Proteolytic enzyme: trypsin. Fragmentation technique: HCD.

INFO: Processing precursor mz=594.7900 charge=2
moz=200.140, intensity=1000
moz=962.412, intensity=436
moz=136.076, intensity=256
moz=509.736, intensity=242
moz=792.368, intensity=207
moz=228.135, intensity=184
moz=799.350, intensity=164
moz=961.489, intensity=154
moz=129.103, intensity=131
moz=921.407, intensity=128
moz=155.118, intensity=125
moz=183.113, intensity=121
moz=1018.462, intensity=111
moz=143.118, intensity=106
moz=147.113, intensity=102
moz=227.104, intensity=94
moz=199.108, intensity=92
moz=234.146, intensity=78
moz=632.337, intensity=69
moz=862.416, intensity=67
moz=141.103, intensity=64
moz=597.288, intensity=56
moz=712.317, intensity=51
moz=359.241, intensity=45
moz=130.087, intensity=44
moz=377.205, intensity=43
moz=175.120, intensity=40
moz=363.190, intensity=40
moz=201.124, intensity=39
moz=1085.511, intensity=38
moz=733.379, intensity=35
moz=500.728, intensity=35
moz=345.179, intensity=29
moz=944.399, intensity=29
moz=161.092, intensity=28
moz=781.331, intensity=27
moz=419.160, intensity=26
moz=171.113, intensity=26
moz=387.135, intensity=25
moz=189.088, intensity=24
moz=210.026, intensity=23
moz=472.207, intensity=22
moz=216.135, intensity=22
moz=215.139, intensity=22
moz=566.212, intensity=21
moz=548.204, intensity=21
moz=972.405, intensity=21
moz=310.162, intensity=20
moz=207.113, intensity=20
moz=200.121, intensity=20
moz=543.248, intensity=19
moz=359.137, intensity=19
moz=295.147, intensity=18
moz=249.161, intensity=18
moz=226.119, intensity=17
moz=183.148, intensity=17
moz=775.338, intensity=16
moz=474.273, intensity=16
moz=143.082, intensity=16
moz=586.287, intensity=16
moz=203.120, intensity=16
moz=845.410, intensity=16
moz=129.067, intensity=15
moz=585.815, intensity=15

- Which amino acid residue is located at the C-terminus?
  R (arginine).

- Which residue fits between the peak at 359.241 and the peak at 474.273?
  The spacing of 115.032 matches aspartate (D), whose residue mass is 115.027.

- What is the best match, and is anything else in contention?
  GIPEC(cam)GTDALR, very high

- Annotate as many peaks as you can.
  a2 143.118
b2 171.113
y1 175.120
y3 359.241
int. PEC(cam) 387.135
y4 474.273
y9-H2O^2+ 500.728
y9^2+ 509.736
y6 632.337
y7-NH3 775.338
y7 792.368
y8 921.407
y9 1018.462

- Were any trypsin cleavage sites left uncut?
  Zero missed sites.

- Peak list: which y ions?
  y1, y3, y4, y6, y7, y8 and y9.